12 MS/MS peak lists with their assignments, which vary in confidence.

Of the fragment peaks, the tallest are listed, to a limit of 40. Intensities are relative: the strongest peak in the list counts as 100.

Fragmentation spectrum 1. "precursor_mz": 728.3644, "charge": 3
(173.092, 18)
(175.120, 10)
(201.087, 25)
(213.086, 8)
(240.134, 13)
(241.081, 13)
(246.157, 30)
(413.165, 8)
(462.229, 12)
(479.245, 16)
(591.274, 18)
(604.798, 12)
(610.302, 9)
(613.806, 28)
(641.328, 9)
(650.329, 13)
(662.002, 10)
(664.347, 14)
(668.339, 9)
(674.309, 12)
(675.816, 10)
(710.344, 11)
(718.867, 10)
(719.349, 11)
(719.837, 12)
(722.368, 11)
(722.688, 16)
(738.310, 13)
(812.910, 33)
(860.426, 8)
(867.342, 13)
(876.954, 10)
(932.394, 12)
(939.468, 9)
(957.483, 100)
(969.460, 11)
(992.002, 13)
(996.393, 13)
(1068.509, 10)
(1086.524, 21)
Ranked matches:
* AETEKPANQKEPTTC[Propionamide]HTVK (35%)
Identified fragments:
y8	957.483
y14^2	812.910
b11^2	613.806
b2	201.087
y9	1086.524
a2	173.092
y8^2	479.245
prec-NH3^3	722.688
y17^2	992.002
b11-H2O^2	604.798
b9	969.460
y9-H2O	1068.509
y15^2	876.954
y8-H2O	939.468
int(PANQKE)	668.339
b4-H2O	413.165
y7	860.426

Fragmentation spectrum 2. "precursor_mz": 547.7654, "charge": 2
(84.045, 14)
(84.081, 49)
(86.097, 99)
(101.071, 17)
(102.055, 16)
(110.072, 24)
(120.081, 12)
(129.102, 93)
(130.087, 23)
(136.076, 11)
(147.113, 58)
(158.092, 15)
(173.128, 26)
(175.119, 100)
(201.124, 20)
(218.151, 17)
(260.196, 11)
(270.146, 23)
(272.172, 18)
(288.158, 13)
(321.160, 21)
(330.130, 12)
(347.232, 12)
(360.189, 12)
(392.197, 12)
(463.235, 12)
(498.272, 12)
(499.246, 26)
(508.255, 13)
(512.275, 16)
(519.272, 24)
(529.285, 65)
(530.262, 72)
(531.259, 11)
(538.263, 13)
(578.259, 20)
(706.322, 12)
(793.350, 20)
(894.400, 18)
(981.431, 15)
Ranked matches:
* LSTSQDAAC[Propionamide]K (75%)
Identified fragments:
Imm-L/I	86.097
y1-H2O	129.102
y1	147.113
Imm-K-NH3	84.081
a2	173.128
b5-H2O	499.246
y1-NH3	130.087
y2	321.160
y7	793.350
b2	201.124
y5	578.259
y8	894.400
Imm-Q	101.071
y9	981.431
Imm-Q-NH3	84.045
y3	392.197
y6	706.322
y4	463.235

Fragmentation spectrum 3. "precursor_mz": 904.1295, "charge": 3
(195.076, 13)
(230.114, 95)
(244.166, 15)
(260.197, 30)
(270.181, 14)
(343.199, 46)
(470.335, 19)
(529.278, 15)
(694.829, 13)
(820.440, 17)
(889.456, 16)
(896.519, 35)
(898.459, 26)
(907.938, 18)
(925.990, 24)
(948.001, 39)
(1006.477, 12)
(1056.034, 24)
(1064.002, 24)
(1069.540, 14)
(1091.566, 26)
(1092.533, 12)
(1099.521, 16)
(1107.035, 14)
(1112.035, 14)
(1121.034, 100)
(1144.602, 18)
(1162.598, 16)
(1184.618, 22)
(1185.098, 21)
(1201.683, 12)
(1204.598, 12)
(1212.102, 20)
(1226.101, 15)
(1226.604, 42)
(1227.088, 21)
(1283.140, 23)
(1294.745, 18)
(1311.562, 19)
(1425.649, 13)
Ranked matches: no confident match

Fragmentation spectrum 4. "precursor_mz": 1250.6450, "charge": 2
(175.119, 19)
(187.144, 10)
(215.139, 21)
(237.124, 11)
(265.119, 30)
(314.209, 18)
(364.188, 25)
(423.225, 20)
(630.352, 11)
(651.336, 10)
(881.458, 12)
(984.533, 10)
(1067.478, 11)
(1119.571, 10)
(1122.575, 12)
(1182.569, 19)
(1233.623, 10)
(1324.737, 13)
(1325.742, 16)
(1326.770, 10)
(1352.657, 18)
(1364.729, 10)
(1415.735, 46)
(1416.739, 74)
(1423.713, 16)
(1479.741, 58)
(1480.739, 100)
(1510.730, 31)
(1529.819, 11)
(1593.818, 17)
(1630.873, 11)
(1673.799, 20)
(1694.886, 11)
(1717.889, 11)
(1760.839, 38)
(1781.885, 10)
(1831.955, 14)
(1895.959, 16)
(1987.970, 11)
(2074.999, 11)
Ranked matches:
* TYVLQNSTLPSIWDM[Oxidation]GLELFR picked at isotope +1 (80%)
Identified fragments:
y12+i	1480.739
y12-CH4SO+i	1416.739
y12	1479.741
y12-CH4SO	1415.735
b2	265.119
b3	364.188
y1	175.119
y9	1182.569
y7	881.458
a2	237.124

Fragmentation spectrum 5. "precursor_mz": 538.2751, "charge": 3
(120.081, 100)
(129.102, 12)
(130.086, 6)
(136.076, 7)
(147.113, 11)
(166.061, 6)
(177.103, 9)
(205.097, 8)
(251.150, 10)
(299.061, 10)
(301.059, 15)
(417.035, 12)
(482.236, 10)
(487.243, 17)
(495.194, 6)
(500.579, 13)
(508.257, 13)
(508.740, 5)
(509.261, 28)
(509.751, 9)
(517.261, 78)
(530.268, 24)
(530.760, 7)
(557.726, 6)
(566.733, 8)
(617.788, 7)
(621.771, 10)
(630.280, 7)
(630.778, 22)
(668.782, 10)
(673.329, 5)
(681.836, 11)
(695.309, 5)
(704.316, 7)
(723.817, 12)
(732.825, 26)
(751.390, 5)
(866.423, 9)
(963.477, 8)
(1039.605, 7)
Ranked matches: unassigned

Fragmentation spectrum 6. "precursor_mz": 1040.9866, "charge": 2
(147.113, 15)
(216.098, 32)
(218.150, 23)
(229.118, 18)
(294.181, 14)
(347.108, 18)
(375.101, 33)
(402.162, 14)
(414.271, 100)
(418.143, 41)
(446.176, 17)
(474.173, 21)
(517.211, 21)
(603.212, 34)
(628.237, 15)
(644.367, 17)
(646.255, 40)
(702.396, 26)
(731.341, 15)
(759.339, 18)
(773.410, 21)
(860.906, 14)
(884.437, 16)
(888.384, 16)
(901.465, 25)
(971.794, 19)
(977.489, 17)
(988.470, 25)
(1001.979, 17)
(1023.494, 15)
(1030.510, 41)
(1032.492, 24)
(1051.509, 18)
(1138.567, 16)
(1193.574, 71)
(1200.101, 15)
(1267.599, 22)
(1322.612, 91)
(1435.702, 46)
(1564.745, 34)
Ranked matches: unknown

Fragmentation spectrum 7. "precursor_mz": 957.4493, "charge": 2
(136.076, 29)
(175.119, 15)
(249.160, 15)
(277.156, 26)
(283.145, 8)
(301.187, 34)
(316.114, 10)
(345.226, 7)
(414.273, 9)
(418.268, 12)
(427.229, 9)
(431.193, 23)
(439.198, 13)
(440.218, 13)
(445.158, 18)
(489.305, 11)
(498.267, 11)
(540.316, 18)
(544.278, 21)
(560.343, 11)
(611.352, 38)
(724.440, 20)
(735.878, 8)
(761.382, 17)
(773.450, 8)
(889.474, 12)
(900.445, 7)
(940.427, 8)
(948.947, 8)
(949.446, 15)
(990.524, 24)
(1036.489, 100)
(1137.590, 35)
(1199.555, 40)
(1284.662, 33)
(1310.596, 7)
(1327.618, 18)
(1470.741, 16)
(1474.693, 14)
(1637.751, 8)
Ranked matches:
* LYYFQYPC[Propionamide]YQEGLR (70%)
Identified fragments:
y8	1036.489
y9	1199.555
Imm-Y	136.076
b2	277.156
y10	1327.618
a2	249.160
y1	175.119
prec-NH3^2+i	949.446
y11	1474.693
int(YFQ)	439.198
b3	440.218
prec-NH3^2	948.947
y12	1637.751
y3	345.226
y10-NH3	1310.596

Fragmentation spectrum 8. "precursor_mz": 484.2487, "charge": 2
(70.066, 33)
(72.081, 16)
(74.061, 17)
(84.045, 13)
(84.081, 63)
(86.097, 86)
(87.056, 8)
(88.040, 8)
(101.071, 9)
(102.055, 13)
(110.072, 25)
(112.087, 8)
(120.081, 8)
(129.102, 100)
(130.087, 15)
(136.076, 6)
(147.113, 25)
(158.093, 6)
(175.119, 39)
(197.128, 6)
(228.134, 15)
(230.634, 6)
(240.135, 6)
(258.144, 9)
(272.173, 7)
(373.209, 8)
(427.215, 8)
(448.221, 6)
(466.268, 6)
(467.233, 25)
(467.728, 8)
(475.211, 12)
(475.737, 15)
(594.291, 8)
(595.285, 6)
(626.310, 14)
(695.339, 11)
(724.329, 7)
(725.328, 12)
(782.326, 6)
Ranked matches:
* INNPAC[Propionamide]HK (25%)
Identified fragments:
y1-H2O	129.102
Imm-L/I	86.097
Imm-K-NH3	84.081
Imm-P	70.066
Imm-H	110.072
y1	147.113
y1-NH3	130.087
prec-NH3^2	475.737
b2	228.134
y5	626.310
Imm-N	87.056

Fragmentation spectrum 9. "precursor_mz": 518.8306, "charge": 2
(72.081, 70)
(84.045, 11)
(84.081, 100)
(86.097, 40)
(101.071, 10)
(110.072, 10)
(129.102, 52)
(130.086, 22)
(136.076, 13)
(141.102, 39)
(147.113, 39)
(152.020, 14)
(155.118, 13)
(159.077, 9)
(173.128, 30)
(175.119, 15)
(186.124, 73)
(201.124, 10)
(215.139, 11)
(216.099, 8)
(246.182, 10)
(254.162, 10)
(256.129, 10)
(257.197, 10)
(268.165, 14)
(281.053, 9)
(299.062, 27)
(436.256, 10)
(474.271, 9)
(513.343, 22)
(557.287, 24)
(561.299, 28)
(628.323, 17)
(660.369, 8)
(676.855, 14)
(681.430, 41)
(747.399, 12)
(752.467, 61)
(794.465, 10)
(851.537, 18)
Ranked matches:
* [Carbamidomethyl]-KVAPAPAVVK (70%)
* K[Carbamidomethyl]VAPAPAVVK (20%)
Identified fragments for the first candidate:
Imm-K-NH3	84.081
b1	186.124
Imm-V	72.081
y8	752.467
y1-H2O	129.102
y7	681.430
y1	147.113
y1-NH3	130.086
y5	513.343
y9	851.537
b2-NH3	268.165
b4-NH3	436.256
a2	257.197
y2	246.182

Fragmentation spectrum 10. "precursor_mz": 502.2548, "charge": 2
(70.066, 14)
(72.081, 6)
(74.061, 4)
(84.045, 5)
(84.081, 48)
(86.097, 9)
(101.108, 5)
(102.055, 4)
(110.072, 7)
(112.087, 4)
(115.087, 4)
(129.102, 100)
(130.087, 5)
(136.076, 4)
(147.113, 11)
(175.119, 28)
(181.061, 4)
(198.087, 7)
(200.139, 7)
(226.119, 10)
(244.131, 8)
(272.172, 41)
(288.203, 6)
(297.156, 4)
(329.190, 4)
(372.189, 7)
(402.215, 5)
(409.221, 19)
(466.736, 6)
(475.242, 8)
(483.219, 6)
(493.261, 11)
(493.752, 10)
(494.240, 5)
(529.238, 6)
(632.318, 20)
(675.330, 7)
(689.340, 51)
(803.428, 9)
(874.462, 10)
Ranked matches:
* ADKGPSC[Propionamide]VR (70%)
Identified fragments:
y6	689.340
Imm-K-NH3	84.081
y1	175.119
y5	632.318
y7^2	409.221
Imm-P	70.066
b5-H2O^2	226.119
b4	372.189
Imm-V	72.081
y8^2	466.736
Imm-K	101.108
Imm-R-NH3	112.087
b3-H2O	297.156

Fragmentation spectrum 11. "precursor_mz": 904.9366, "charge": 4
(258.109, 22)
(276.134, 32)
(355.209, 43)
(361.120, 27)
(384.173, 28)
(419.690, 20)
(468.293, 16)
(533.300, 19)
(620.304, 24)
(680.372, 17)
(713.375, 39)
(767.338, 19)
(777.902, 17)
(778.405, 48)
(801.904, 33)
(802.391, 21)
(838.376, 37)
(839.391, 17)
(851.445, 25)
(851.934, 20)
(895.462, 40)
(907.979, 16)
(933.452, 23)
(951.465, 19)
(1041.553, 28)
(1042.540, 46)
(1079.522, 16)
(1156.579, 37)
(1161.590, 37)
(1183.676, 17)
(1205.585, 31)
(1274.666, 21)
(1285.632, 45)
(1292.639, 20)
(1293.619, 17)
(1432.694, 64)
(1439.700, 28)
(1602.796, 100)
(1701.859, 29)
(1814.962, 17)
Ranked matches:
* FQSSAVM[Oxidation]ALQEAC[Carbamidomethyl]EAYLVGLFEDTNLC[Propionamide]AIHAK (75%)
Identified fragments:
y14	1602.796
y12	1432.694
y11	1285.632
y3	355.209
y6	713.375
y10	1156.579
b8	838.376
y14^2	801.904
b2	276.134
y15	1701.859
y9	1041.553
int(EAC[Carbamidomethyl])	361.120
y15^2	851.445
b6	620.304
b9-H2O	933.452
int(QE)	258.109
b9	951.465
b7	767.338
y16	1814.962
y16^2	907.979
b10	1079.522
y4	468.293

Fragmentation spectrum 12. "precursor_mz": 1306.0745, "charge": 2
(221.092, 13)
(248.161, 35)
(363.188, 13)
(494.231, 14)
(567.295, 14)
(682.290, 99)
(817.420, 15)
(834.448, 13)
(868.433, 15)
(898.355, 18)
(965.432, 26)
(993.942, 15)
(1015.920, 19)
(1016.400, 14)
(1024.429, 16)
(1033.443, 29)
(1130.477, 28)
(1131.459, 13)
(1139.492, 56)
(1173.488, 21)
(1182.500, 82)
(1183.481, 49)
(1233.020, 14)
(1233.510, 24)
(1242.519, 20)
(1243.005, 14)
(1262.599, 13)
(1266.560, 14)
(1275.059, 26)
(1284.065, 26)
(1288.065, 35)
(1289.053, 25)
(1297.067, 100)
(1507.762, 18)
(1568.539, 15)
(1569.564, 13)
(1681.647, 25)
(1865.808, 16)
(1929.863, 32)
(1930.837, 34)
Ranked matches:
* YGLPDSLAILSEMGEVTDGMMDTK, carrying a potassium ion in place of a proton (+37.956 Da) at an undetermined site (90%)
Identified fragments:
prec-H2O^2	1297.067
y6	682.290
y21^2	1139.492
y11	1183.481
y2	248.161
b18	1929.863
y19^2	1033.443
y21-H2O^2	1130.477
y15	1681.647
y8	898.355
y19-H2O^2	1024.429
y17	1865.808
b8	817.420
y14	1568.539
y4	494.231
b2	221.092
y3	363.188

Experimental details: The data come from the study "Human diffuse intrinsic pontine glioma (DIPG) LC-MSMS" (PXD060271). The sample derives from Homo sapiens. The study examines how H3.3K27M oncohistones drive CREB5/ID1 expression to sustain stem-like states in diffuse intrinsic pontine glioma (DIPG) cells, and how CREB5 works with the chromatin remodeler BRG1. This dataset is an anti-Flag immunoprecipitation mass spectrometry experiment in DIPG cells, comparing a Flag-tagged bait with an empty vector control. Protease: trypsin. For these measurements the instrument was Q Exactive HF and fragmentation was done by HCD.